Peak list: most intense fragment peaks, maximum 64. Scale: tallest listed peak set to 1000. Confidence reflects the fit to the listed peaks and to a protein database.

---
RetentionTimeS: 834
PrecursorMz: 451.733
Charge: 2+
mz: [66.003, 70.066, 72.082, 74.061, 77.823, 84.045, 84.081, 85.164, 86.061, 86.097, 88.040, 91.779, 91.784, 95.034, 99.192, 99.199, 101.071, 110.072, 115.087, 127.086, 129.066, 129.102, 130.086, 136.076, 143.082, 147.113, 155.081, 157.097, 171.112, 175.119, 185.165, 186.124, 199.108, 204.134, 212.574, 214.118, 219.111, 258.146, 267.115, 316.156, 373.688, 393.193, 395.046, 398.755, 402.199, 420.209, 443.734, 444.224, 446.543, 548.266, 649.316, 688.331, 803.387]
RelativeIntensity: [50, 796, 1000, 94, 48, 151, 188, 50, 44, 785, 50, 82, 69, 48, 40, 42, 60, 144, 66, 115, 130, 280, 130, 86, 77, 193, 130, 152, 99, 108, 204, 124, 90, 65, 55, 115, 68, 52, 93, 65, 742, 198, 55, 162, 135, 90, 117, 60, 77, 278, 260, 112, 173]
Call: VGPTGATGDK [0.99]
Modifications: none | Elemental formula: C37H63N11O15 | Monoisotopic mass: 901.4505 Da | Bonds covered: 6 of 9 | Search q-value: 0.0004 | Protein: Collagen alpha-2(V) chain (Col5a2, Q3U962) | Measured neutral mass: 901.451 Da | Order not shown by the fragments: G5-A6, T7-D9
Marked peaks: 70.066 [imm. P], 72.082 [imm. V], 74.061 [imm. T], 84.081 [imm. K-NH3], 88.040 [imm. D], 101.071 [internal GA-CO], 127.086 [internal GP-CO], 129.066 [internal GA], 129.102 [a2], 130.086 [y1-NH3], 147.113 [y1], 155.081 [internal GP], 157.097 [b2], 171.112 [internal PT-CO], 199.108 [internal PT], 316.156 [y7-H2O(2+)], 373.688 [y8(2+)], 393.193 [y9-H2O(2+)], 402.199 [y9(2+)], 420.209 [y4], 548.266 [y6], 649.316 [y7], 803.387 [y9]

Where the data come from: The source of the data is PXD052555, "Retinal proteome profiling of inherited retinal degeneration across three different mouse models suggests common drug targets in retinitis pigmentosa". The origin of the sample is Mus musculus. Sample details: material: retina; genotype: Pde6b rd10 homozygous; health: retinitis pigmentosa model; time: postnatal day 38; setting: dark rearing to postnatal day 28, then cyclic light rearing for 9 days; sex: female. The digestion used trypsin. The fragmentation method was HCD, and the measurements were made on Q Exactive.